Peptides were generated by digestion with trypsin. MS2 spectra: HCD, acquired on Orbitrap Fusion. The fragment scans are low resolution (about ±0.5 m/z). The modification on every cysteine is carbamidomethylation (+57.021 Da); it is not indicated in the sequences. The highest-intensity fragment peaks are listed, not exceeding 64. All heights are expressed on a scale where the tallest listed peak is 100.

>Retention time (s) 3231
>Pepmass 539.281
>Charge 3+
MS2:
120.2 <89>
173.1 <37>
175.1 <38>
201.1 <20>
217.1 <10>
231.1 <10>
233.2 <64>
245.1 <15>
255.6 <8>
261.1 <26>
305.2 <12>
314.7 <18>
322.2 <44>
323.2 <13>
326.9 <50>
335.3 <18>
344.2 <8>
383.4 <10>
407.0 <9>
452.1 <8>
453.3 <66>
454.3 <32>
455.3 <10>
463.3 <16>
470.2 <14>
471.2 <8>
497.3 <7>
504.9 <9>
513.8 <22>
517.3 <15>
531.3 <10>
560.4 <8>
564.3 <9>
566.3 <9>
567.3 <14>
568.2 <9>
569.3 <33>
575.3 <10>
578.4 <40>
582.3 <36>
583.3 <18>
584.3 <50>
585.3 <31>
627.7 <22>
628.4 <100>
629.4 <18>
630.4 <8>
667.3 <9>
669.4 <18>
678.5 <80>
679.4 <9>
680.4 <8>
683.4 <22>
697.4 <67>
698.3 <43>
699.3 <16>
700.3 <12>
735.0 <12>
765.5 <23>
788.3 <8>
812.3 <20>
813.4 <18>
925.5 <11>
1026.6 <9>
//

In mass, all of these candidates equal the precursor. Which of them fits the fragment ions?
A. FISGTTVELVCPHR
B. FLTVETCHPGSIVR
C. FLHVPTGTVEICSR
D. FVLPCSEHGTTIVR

B, i.e. FLTVETCHPGSIVR. Matched b and y ions stand at 7 for A, 15 for B, 6 for C and 6 for D.

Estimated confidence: secure
Peak annotations: imm. F = 120.2, y1 = 175.1, a2 = 233.2, b2 = 261.1, y6(2+) = 314.7, b3-H2O = 344.2, y7(2+) = 383.4, y8(2+) = 463.3, y9(2+) = 513.8, y5 = 531.3, y10(2+) = 578.4, y11(2+) = 627.7, y6 = 628.4, y6 M+1 = 629.4, y12(2+) = 678.5, y13(2+) = 735.0, y7 = 765.5, y8 = 925.5, y9 = 1026.6